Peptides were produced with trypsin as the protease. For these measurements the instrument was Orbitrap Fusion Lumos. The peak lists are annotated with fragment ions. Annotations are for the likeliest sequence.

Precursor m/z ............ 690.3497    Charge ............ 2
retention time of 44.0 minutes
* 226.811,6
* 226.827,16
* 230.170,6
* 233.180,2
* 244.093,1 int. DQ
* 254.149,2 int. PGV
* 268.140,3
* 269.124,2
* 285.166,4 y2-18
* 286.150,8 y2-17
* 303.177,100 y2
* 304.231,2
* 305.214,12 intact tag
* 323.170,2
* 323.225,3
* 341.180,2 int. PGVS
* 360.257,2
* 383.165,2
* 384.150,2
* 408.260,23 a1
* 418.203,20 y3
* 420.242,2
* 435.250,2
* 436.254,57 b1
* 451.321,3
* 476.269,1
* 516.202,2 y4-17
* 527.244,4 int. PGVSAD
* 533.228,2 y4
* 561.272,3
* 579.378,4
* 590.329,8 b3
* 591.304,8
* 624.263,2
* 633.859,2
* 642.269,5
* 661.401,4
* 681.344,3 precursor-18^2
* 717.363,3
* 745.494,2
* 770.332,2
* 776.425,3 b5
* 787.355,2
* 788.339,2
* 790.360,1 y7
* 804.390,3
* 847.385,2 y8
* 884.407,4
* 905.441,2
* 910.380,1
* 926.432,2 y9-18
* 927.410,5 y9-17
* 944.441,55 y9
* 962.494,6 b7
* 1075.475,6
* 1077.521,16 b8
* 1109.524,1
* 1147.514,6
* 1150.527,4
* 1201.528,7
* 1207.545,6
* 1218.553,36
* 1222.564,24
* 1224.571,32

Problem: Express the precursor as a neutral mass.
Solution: In daltons, 1378.685, from (m/z − 1.00728) × 2.

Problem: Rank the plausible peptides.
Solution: (+304.21)-MPGVSADDQR (99%)

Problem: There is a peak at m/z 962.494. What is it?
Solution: m/z 962.494 is due to b7, that is, the first 7 residues (MPGVSAD), charge 1+.

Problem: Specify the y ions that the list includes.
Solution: y2, y3, y4, y7, y8 and y9.

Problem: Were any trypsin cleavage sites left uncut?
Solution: No missed cleavages.